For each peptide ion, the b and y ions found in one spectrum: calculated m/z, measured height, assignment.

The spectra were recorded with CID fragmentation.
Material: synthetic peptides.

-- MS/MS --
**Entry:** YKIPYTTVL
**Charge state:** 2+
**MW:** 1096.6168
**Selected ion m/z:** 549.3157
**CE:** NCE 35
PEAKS
231.170  5 "y_2+"
251.655  1 "b_4++"
292.166  38 "b_2+"
332.218  6 "y_3+"
333.186  1 "b_5++"
405.250  37 "b_3+"
433.266  7 "y_4+"
434.234  6 "b_7++"
483.768  100 "b_8++"
502.302  5 "b_4+"
596.329  5 "y_5+"
665.366  8 "b_5+"
693.382  46 "y_6+"
766.413  9 "b_6+"
806.466  34 "y_7+"
867.461  11 "b_7+"
934.561  1 "y_8+"
966.529  24 "b_8+"

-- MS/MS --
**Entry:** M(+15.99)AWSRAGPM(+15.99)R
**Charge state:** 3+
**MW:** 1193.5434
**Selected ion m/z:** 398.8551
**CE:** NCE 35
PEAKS
161.581  1 "y_2++"
175.119  2 "y_1+"
210.107  2 "y_3++"
219.080  12 "b_2+"
238.618  1 "y_4++"
274.136  1 "y_5++"
322.154  1 "y_2+"
324.650  3 "b_5++"
352.187  3 "y_6++"
360.168  4 "b_6++"
388.679  8 "b_7++"
395.703  1 "y_7++"
405.159  4 "b_3+"
419.207  7 "y_3+"
437.205  1 "b_8++"
476.229  3 "y_4+"
488.743  100 "y_8++"
492.191  1 "b_4+"
510.723  1 "b_9++"
524.261  29 "y_9++"
547.266  3 "y_5+"
648.292  1 "b_5+"
703.367  1 "y_6+"
719.329  1 "b_6+"
776.351  1 "b_7+"
873.404  1 "b_8+"

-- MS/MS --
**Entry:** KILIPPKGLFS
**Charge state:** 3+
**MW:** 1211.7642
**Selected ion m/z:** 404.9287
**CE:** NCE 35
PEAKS
178.139  1 "b_3++"
234.681  2 "b_4++"
242.186  1 "b_2+"
253.118  4 "y_2+"
276.163  1 "y_5++"
283.207  12 "b_5++"
324.689  1 "y_6++"
331.734  1 "b_6++"
355.270  8 "b_3+"
366.202  1 "y_3+"
373.216  33 "y_7++"
395.781  5 "b_7++"
423.224  1 "y_4+"
424.292  1 "b_8++"
429.758  1 "y_8++"
468.354  100 "b_4+"
480.834  13 "b_9++"
486.300  1 "y_9++"
542.842  1 "y_10++"
551.319  3 "y_5+"
554.368  78 "b_10++"
565.407  2 "b_5+"
648.372  25 "y_6+"
662.460  1 "b_6+"
745.424  3 "y_7+"
790.555  1 "b_7+"
847.576  1 "b_8+"
858.508  1 "y_8+"
960.660  1 "b_9+"
971.592  1 "y_9+"

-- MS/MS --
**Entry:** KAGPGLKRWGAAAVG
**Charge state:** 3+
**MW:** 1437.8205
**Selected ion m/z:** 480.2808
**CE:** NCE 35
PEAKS
159.095  1 "W immonium"
175.108  7 "y_2+"
200.139  1 "b_2+"
246.145  1 "y_3+"
257.161  1 "b_3+"
262.663  1 "b_6++"
317.182  1 "y_4+"
388.219  1 "y_5+"
394.214  3 "y_8++"
404.761  1 "b_8++"
411.235  2 "b_5+"
458.262  1 "y_9++"
497.801  3 "b_9++"
524.319  2 "b_6+"
526.312  2 "b_10++"
543.314  1 "y_11++"
561.830  4 "b_11++"
591.841  1 "y_12++"
597.349  13 "b_12++"
620.352  8 "y_13++"
631.320  1 "y_7+"
632.867  100 "b_13++"
652.414  1 "b_7+"
655.870  44 "y_14++"
682.401  20 "b_14++"
787.421  1 "y_8+"
915.516  1 "y_9+"
994.594  1 "b_9+"
1028.600  1 "y_10+"
1193.690  1 "b_12+"

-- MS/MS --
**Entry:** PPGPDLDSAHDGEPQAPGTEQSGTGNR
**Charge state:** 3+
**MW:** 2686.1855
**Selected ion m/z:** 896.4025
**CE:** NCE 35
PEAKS
252.134  1 "b_3+"
252.630  1 "y_5++"
289.162  1 "y_2+"
296.146  1 "y_6++"
346.183  1 "y_3+"
349.187  1 "b_4+"
360.175  1 "y_7++"
424.696  1 "y_8++"
447.231  1 "y_4+"
464.214  4 "b_5+"
475.220  1 "y_9++"
494.230  3 "b_10++"
503.731  1 "y_10++"
504.252  2 "y_5+"
552.257  19 "y_11++"
577.298  1 "b_6+"
580.254  5 "b_12++"
587.776  6 "y_12++"
591.284  4 "y_6+"
644.776  45 "b_13++"
651.805  1 "y_13++"
692.325  12 "b_7+"
693.302  6 "b_14++"
700.332  44 "y_14++"
719.343  6 "y_7+"
757.331  37 "b_15++"
764.853  1 "y_15++"
779.357  7 "b_8+"
792.850  66 "b_16++"
793.364  66 "y_16++"
841.376  2 "b_17++"
848.386  5 "y_8+"
850.394  5 "b_9+"
850.877  5 "y_17++"
869.887  3 "b_18++"
919.407  3 "y_18++"
920.411  1 "b_19++"
949.433  3 "y_9+"
954.925  1 "y_19++"
984.932  2 "b_20++"
987.453  7 "b_10+"
998.441  6 "y_20++"
1006.455  6 "y_10+"
1048.961  1 "b_21++"
1055.955  1 "y_21++"
1092.477  2 "b_22++"
1102.480  7 "b_11+"
1103.508  100 "y_11+"
1112.497  7 "y_22++"
1159.501  1 "b_12+"
1174.545  18 "y_12+"
1200.023  1 "b_25++"
1218.536  1 "y_24++"
1247.047  1 "y_25++"
1257.044  1 "b_26++"
1288.544  44 "b_13+"
1295.574  1 "y_26++"
1302.603  2 "y_13+"
1385.597  1 "b_14+"
1399.656  22 "y_14+"
1513.655  2 "b_15+"
1528.699  1 "y_15+"
1584.693  4 "b_16+"
1585.720  5 "y_16+"
1700.747  1 "y_17+"

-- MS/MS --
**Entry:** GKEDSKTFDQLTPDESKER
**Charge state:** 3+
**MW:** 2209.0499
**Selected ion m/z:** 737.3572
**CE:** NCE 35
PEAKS
259.116  1 "b_5++"
260.148  1 "y_4++"
304.162  1 "y_2+"
315.166  3 "b_3+"
323.164  1 "b_6++"
373.688  1 "b_7++"
382.183  1 "y_6++"
430.709  24 "y_7++"
432.257  2 "y_3+"
447.222  1 "b_8++"
481.233  7 "y_8++"
504.735  6 "b_9++"
517.225  3 "b_5+"
519.289  7 "y_4+"
537.775  2 "y_9++"
568.765  3 "b_10++"
601.804  12 "y_10++"
625.307  10 "b_11++"
645.320  9 "b_6+"
648.331  15 "y_5+"
659.318  7 "y_11++"
675.830  38 "b_12++"
724.357  1 "b_13++"
746.368  3 "b_7+"
763.358  7 "y_6+"
781.870  4 "b_14++"
783.376  10 "y_13++"
846.392  2 "b_15++"
847.423  7 "y_14++"
860.411  100 "y_7+"
889.908  1 "b_16++"
890.939  20 "y_15++"
893.436  3 "b_8+"
948.453  17 "y_16++"
953.955  1 "b_17++"
961.458  27 "y_8+"
1008.463  13 "b_9+"
1012.974  40 "y_17++"
1018.476  7 "b_18++"
1074.543  5 "y_9+"
1136.522  3 "b_10+"
1202.601  3 "y_10+"
1249.606  4 "b_11+"
1317.628  1 "y_11+"
1350.654  7 "b_12+"
1447.706  1 "b_13+"
1464.697  1 "y_12+"
1562.733  1 "b_14+"
1565.744  1 "y_13+"
1693.839  1 "y_14+"

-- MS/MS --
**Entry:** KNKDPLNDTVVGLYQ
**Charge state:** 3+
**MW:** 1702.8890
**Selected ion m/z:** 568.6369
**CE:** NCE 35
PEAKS
186.124  1 "b_3++"
243.145  1 "b_2+"
292.164  2 "b_5++"
310.140  24 "y_2+"
348.706  1 "b_6++"
371.240  1 "b_3+"
423.224  1 "y_3+"
463.241  1 "b_8++"
480.245  4 "y_4+"
486.267  1 "b_4+"
513.764  2 "b_9++"
563.299  1 "b_10++"
579.314  3 "y_5+"
583.320  1 "b_5+"
612.833  8 "b_11++"
641.344  6 "b_12++"
678.382  1 "y_6+"
696.404  1 "b_6+"
697.886  64 "b_13++"
731.383  1 "y_13++"
779.417  100 "b_14++"
779.430  100 "y_7+"
788.404  3 "y_14++"
810.447  1 "b_7+"
894.457  1 "y_8+"
925.474  1 "b_8+"
1008.500  1 "y_9+"
1026.521  1 "b_9+"
1125.590  1 "b_10+"
1224.658  1 "b_11+"
1281.680  1 "b_12+"
1394.764  1 "b_13+"

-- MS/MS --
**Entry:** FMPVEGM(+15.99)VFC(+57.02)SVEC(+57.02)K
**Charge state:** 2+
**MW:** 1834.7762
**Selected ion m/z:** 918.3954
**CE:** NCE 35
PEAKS
279.116  1 "b_2+"
307.143  1 "y_2+"
376.169  1 "b_3+"
436.186  2 "y_3+"
465.196  1 "y_7++"
475.237  1 "b_4+"
514.731  1 "y_8++"
535.254  1 "y_4+"
588.248  1 "y_9++"
604.280  2 "b_5+"
616.759  1 "y_10++"
622.286  3 "y_5+"
661.301  1 "b_6+"
681.280  1 "y_11++"
730.815  1 "y_12++"
779.341  100 "y_13++"
782.317  4 "y_6+"
808.337  1 "b_7+"
844.861  2 "y_14++"
907.405  2 "b_8+"
929.386  5 "y_7+"
1028.454  2 "y_8+"
1054.474  2 "b_9+"
1175.489  2 "y_9+"
1214.504  1 "b_10+"
1232.511  8 "y_10+"
1301.536  1 "b_11+"
1361.553  5 "y_11+"
1400.605  1 "b_12+"
1460.622  1 "y_12+"
1529.647  1 "b_13+"
1557.675  3 "y_13+"
1688.715  1 "y_14+"
1689.678  1 "b_14+"

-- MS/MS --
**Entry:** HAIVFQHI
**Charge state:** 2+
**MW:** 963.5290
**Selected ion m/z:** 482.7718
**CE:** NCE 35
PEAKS
209.103  44 "b_2+"
211.132  2 "b_4++"
269.161  19 "y_2+"
284.666  1 "b_5++"
322.182  15 "y_5++"
322.187  15 "b_3+"
348.695  3 "b_6++"
397.219  5 "y_3+"
417.224  100 "b_7++"
421.256  13 "b_4+"
544.288  11 "y_4+"
568.324  7 "b_5+"
643.356  29 "y_5+"
696.383  52 "b_6+"
756.440  50 "y_6+"
827.477  19 "y_7+"
833.442  9 "b_7+"

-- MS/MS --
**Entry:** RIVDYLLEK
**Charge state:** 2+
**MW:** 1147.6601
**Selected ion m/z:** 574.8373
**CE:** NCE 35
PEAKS
270.192  1 "b_2+"
276.155  14 "y_2+"
324.179  1 "b_5++"
333.197  1 "y_5++"
369.261  3 "b_3+"
380.721  2 "b_6++"
389.239  14 "y_3+"
437.263  2 "b_7++"
440.245  1 "y_7++"
484.288  100 "b_4+"
496.787  1 "y_8++"
502.324  6 "y_4+"
647.351  21 "b_5+"
665.387  73 "y_5+"
760.435  60 "b_6+"
780.414  3 "y_6+"
873.519  68 "b_7+"
879.482  2 "y_7+"
992.566  3 "y_8+"
1002.562  50 "b_8+"

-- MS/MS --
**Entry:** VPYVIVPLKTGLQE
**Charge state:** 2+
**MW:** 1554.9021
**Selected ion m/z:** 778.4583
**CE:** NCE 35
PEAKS
276.119  1 "y_2+"
360.192  14 "b_3+"
389.203  1 "y_3+"
394.729  1 "y_7++"
443.256  1 "y_8++"
446.225  1 "y_4+"
459.260  9 "b_4+"
505.326  1 "b_9++"
547.272  2 "y_5+"
549.332  1 "y_10++"
555.850  1 "b_10++"
572.344  34 "b_5+"
584.360  1 "b_11++"
598.866  1 "y_11++"
640.902  1 "b_12++"
671.413  38 "b_6+"
675.367  4 "y_6+"
680.398  1 "y_12++"
704.932  3 "b_13++"
728.924  4 "y_13++"
768.465  1 "b_7+"
788.451  1 "y_7+"
881.549  3 "b_8+"
885.504  100 "y_8+"
984.572  36 "y_9+"
1009.644  1 "b_9+"
1097.656  25 "y_10+"
1110.692  1 "b_10+"
1167.714  1 "b_11+"
1196.725  5 "y_11+"
1280.798  7 "b_12+"
1359.788  3 "y_12+"
1408.856  1 "b_13+"
1456.841  1 "y_13+"

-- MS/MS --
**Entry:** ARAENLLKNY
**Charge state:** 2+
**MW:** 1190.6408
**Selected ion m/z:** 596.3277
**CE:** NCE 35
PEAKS
182.081  3 "y_1+"
228.146  2 "b_2+"
296.124  19 "y_2+"
299.183  1 "b_3+"
328.180  1 "b_6++"
384.722  1 "b_7++"
424.219  19 "y_3+"
428.225  6 "b_4+"
447.240  1 "y_7++"
448.769  4 "b_8++"
505.791  79 "b_9++"
537.303  5 "y_4+"
542.268  6 "b_5+"
650.387  1 "y_5+"
655.352  20 "b_6+"
764.430  3 "y_6+"
768.436  100 "b_7+"
893.473  1 "y_7+"
896.531  64 "b_8+"
964.510  2 "y_8+"
1010.574  3 "b_9+"